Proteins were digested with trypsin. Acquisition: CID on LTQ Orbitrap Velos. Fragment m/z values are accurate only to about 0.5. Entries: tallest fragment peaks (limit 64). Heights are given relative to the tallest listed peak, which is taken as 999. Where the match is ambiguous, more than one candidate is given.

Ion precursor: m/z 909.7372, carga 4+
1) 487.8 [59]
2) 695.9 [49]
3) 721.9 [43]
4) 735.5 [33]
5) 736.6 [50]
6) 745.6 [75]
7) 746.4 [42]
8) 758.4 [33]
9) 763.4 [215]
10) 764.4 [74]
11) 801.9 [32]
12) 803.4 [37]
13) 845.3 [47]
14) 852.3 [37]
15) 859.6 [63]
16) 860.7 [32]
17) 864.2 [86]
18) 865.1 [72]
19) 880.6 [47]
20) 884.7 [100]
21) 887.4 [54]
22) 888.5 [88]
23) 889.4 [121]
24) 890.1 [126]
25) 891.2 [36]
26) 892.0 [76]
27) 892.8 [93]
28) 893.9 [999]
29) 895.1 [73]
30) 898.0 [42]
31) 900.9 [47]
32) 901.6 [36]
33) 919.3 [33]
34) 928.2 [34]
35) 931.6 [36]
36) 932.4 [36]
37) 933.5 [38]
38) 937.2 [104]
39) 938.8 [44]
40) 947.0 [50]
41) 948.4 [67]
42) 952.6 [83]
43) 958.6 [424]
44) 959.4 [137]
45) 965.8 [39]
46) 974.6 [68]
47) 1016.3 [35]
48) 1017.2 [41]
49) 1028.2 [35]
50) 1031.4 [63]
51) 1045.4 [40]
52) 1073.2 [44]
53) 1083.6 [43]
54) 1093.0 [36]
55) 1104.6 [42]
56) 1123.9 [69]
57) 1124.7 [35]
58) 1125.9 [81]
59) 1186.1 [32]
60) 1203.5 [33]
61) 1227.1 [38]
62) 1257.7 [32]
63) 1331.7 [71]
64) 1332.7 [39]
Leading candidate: unassigned
Neutral mass: 3634.920 Da